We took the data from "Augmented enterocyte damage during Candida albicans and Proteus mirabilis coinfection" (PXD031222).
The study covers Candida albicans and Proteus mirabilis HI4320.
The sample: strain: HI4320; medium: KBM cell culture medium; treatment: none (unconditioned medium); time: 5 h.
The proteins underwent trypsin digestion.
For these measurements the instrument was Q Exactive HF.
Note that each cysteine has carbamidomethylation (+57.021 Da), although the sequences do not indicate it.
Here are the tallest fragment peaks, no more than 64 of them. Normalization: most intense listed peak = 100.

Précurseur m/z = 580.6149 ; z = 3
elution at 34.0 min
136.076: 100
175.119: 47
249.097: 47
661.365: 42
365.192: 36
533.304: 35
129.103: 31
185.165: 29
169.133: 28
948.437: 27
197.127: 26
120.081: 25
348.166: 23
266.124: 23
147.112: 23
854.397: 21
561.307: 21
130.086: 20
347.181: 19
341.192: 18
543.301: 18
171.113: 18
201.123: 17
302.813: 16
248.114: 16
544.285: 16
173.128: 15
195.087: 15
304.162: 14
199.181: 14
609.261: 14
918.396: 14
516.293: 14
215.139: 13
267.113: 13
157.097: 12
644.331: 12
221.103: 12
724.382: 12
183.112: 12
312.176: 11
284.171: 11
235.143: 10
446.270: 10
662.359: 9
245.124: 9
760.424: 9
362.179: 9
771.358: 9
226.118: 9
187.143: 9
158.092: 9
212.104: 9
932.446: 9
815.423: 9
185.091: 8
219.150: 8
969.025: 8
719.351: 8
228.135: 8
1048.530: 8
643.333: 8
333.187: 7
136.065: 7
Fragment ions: 175.119 y1+; 446.270 y4+; 533.304 y5+; 661.365 y6+; 760.424 y7+; 609.261 b5+; 158.092 y1-NH3+; 245.124 y2-NH3+; 644.331 y6-NH3+; 201.123 a2+
Likeliest peptide: LDDHQQNEVQSALSR
Posterior probability: 90%
PTMs: none
Molecular formula: C70H114N24O28
Calculated mass: 1738.8234 Da
Precursor error: -0.3 ppm
Share of listed intensity explained: 18%
Cleavages seen: 6 of 14
Protein: Ion-translocating oxidoreductase complex subunit C (rnfC, B4EVZ7)
Species: Proteus mirabilis
Precursor neutral mass: 1738.823 Da
Order taken from the database: L1-Q5, Q6-E8, A12-S14